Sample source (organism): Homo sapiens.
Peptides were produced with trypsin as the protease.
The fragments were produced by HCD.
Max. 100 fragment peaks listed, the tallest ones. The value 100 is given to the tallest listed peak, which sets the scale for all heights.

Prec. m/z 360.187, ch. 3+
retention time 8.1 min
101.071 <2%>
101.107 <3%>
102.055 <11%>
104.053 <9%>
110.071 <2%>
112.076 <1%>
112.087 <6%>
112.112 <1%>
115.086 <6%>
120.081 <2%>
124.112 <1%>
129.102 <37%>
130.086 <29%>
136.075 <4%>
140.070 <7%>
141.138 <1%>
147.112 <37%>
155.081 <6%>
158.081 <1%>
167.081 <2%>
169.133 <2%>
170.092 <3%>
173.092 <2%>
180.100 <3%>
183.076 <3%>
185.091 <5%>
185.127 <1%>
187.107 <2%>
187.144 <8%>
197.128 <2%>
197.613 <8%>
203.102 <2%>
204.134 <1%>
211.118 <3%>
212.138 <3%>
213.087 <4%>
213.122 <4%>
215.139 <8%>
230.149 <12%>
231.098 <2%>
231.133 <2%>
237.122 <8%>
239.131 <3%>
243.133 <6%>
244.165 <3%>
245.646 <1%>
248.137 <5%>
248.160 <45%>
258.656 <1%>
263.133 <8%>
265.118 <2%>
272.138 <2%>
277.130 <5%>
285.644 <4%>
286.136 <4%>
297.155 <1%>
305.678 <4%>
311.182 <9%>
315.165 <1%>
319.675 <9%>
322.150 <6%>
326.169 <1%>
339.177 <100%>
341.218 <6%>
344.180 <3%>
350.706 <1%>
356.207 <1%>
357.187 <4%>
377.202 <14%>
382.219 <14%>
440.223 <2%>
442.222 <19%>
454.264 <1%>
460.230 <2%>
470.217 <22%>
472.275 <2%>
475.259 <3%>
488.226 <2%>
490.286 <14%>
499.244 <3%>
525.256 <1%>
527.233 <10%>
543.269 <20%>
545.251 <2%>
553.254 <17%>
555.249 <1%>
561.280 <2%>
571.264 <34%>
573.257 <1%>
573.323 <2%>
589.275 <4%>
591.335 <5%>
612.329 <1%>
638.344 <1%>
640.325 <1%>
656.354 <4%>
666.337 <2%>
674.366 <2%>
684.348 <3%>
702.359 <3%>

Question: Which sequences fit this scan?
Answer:
#1 EARMTLETK - very likely

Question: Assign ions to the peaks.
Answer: b3-H2O (339.177); y2 (248.160); y1 (147.112); y1-H2O (129.102); b5-H2O (571.264); y1-NH3 (130.086); b4-H2O (470.217); y3 (377.202); y4 (490.286); y2-H2O (230.149); a1 (102.055); imm. M (104.053); internal TL-CO (187.144); internal TL (215.139); internal LE (243.133); imm. R-NH3 (112.087); y5 (591.335); b5-H2O(2+) (286.136); internal ET-H2O (213.087); b3 (357.187); b5 (589.275); b6 (702.359); b2-H2O (183.076); y3-H2O(2+) (180.100); internal TLE (344.180); b3-H2O(2+) (170.092); y8(2+) (475.259); b6-H2O (684.348); imm. K (101.107); internal ET-CO (203.102); a5 (561.280); internal TL-H2O (197.128); y5-H2O (573.323); y4-H2O (472.275); y2-NH3 (231.133); a6 (674.366); a4 (460.230); a2 (173.092); internal ET (231.098); b4 (488.226); internal TLE-H2O (326.169); y4(2+) (245.646)

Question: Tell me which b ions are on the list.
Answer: b3, b4, b5 and b6.

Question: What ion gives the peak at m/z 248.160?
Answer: The peak at m/z 248.160 is assigned to y2, which represents the last 2 residues (TK), charge 1+.